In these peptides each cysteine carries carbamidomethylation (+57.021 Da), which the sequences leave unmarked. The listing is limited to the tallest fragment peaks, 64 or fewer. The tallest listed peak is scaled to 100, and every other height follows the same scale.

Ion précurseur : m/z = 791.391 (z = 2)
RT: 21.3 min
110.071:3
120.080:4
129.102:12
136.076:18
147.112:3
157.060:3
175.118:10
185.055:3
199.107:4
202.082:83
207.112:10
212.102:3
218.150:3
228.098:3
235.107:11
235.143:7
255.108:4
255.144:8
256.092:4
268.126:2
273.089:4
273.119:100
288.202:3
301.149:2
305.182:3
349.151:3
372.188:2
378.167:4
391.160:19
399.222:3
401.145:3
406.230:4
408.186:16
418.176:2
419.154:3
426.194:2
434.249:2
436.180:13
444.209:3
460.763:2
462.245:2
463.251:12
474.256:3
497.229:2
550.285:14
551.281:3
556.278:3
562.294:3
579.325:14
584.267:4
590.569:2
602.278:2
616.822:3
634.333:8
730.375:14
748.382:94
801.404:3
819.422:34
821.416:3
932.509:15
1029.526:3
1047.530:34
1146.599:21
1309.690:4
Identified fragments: 147.112 y1; 218.150 y2; 305.182 y3; 406.230 y4; 463.251 y5; 550.285 y6; 748.382 y8; 819.422 y9; 932.509 y10; 1047.530 y11; 1146.599 y12; 202.082 b2; 273.119 b3; 436.180 b4; 129.102 y1-H2O; 730.375 y8-H2O; 801.404 y9-H2O; 1029.526 y11-H2O; 185.055 b2-NH3; 255.108 b3-H2O; 256.092 b3-NH3; 418.176 b4-H2O; 419.154 b4-NH3; 408.186 a4; 199.107 internal-PT; 207.112 internal-AY-CO; 235.107 internal-AY; 349.151 internal-NAY; 378.167 internal-YVD; 399.222 internal-VDLA; 444.209 internal-PTSGT; 136.076 Y immonium
Plausible peptides:
- SNAYVDLAPTSGTSAK: 99%
Molecular formula: C67H108N18O26 | Theoretical neutral mass: 1580.7682 Da | Measured neutral mass: 1580.767 Da | Order taken from the database: S1-N2, P9-T10

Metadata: The sample under study is from Homo sapiens. Ion dissociation was performed by HCD.